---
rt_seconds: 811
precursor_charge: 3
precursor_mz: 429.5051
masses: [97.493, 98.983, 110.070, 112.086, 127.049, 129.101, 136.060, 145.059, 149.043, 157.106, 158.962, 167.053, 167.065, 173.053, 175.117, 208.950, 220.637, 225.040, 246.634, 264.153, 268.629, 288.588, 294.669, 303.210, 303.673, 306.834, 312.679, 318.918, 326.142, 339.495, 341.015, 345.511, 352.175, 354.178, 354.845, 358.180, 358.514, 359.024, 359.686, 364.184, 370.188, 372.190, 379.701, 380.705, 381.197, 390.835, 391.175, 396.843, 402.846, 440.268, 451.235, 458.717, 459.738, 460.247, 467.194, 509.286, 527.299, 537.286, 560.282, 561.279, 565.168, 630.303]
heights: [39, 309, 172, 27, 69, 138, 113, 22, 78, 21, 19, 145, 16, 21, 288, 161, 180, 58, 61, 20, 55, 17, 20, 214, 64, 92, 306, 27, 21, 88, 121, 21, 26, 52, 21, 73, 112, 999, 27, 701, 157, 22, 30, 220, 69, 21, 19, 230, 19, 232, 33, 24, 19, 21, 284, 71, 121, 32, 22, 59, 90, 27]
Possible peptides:
  GDS[+79.9663]RS[+79.9663]PSHKR (0.98)
Monoisotopic mass: 1285.4966 Da; Precursor mass error: -2.4 ppm; Explained intensity: 30%; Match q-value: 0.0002
Fragment matches: immonium H at 110.070, immonium R-NH3 at 112.086, a2+ at 145.059, y1-H2O+ at 157.106, b2+ at 173.053, y1+ at 175.117, y3++ at 220.637, y4++ at 264.153, y2+ at 303.210, y5-H2O++ at 303.673, y5++ at 312.679, prec-H3PO4+++ at 396.843, y3+ at 440.268, y4-H2O+ at 509.286, y4+ at 527.299, b5-H3PO4+ at 565.168

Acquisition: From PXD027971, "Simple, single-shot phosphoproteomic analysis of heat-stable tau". The study covers Macaca mulatta and Rattus norvegicus. Protease used: trypsin. MS/MS acquired on Q Exactive.